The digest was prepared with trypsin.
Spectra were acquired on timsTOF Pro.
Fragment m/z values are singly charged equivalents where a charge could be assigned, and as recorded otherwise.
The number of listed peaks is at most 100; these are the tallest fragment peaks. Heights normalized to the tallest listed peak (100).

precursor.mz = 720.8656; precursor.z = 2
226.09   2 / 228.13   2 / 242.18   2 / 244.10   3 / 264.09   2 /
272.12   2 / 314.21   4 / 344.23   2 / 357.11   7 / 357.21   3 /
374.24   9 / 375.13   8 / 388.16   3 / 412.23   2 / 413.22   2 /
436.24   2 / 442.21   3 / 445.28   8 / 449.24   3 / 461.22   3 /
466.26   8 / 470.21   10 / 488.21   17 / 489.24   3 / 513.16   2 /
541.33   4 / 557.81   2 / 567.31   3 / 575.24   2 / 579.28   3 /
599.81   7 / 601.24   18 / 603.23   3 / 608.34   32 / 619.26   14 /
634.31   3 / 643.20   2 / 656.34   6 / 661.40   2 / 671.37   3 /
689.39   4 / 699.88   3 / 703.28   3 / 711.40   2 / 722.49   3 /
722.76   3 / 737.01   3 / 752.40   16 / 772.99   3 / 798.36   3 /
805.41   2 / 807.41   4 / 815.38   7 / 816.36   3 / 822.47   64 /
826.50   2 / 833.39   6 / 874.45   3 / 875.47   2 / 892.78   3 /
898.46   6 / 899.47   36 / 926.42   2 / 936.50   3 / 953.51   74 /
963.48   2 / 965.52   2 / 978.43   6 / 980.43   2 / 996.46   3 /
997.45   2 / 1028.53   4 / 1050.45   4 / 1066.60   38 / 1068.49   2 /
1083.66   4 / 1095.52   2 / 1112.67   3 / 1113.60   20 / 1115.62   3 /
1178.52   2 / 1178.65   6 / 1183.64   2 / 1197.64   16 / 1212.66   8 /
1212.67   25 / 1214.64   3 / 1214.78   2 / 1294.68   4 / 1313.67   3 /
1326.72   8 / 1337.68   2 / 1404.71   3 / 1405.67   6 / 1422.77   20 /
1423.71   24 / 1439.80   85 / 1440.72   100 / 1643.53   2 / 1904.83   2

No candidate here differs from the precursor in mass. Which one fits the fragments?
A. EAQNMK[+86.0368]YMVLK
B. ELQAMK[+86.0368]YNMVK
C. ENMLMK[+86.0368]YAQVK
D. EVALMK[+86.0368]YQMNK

Choice C (ENMLMK[+86.0368]YAQVK).

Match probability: 0.90
Interpreted peaks:
m/z 1440.72: parent
m/z 953.51: y(7)
m/z 822.47: y(6)
m/z 1066.60: y(8)
m/z 608.34: y(5)
m/z 601.24: b(5)-H2O
m/z 488.21: b(4)
m/z 1197.64: y(9)
m/z 619.26: b(5)
m/z 470.21: b(4)-H2O
m/z 374.24: y(3)
m/z 375.13: b(3)
m/z 445.28: y(4)
m/z 815.38: b(6)-H2O
m/z 978.43: b(7)-H2O
m/z 656.34: y(10)++
m/z 833.39: b(6)
m/z 1294.68: y(10)-NH3
m/z 1050.45: b(8)-NH3
m/z 936.50: y(7)-NH3
m/z 816.36: b(6)-NH3
m/z 449.24: K[+86.0368]YA internal
m/z 357.21: y(3)-NH3
m/z 996.46: b(7)
m/z 226.09: b(2)-H2O
m/z 1178.52: b(9)-NH3